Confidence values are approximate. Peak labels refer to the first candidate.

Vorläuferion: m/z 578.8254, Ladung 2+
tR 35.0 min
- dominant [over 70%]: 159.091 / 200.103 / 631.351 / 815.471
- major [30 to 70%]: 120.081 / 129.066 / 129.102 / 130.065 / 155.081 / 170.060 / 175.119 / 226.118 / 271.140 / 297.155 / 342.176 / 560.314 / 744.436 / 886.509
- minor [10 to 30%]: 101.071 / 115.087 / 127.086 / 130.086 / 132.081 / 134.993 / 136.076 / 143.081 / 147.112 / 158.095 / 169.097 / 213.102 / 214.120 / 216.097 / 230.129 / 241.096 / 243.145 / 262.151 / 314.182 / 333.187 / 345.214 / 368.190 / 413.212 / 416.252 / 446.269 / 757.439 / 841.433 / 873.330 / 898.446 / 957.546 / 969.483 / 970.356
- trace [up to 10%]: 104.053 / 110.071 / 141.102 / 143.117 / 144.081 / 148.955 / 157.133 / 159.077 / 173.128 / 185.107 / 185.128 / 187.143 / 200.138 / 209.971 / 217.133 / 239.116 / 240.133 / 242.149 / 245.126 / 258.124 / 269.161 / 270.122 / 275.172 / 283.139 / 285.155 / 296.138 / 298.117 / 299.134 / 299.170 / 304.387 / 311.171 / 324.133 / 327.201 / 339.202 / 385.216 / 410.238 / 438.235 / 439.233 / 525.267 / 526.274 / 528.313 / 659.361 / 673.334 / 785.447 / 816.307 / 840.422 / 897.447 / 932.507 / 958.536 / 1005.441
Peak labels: y1 = 175.119 | y2 = 262.151 | y3 = 333.187 | y4 = 446.269 | y5 = 560.314 | y6 = 631.351 | y7 = 744.436 | y8 = 815.471 | y9 = 886.509 | y10 = 957.546 | b2 = 129.066 | b3 = 200.103 | b4 = 271.140 | b5 = 342.176 | b6 = 413.212 | y2-17 = 245.126 | a2 = 101.071 | a4 = 243.145 | a5 = 314.182 | a6 = 385.216 | internal AAA = 214.120 | internal AAAA = 285.155 | internal LAN = 299.170 | internal AAAL = 327.201
Proposed peptide: GAAAAALANLASR 99%
Modifications: none
Chemical formula: C48H85N17O16
Matched intensity: 39%
Protein: Armadillo repeat-containing protein 8 (PCOR1329_LOCUS20837, A0ABN9RJ24)
Position in protein: 52-64
Neutral mass: 1155.636 Da

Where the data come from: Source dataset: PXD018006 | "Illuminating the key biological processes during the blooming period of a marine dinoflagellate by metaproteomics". The sample is from Prorocentrum donghaiense. Experimental condition: material: cells (field phytoplankton); setting: coastal sea, dinoflagellate bloom area; extract: tryptic peptides, high-pH reversed-phase fraction. enzyme=trypsin. For these measurements the instrument was Q Exactive HF and fragmentation was done by HCD.